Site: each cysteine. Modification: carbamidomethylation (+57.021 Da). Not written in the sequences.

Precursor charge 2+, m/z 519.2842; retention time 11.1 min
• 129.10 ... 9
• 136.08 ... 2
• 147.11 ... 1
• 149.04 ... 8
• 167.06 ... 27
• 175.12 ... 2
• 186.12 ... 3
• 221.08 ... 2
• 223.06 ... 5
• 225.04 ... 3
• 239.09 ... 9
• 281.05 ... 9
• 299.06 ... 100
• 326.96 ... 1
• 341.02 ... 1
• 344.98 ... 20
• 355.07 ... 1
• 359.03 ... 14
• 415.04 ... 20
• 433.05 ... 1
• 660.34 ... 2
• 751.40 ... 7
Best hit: TGKPSASVYK 0.60
Peaks accounted for:
m/z 129.10: y(1)-H2O
m/z 136.08: immonium Y
m/z 147.11: y(1)
m/z 751.40: y(7)

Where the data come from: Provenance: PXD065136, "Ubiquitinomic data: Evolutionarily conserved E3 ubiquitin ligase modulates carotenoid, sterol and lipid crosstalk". The material is from Phaffia rhodozyma. Recorded for this sample: strain: CBS 6938; material: cells; time: 12 h culture; extract: K-ε-GG ubiquitin remnant peptide enrichment. Protease used: trypsin. These are HCD spectra acquired on Q Exactive HF-X.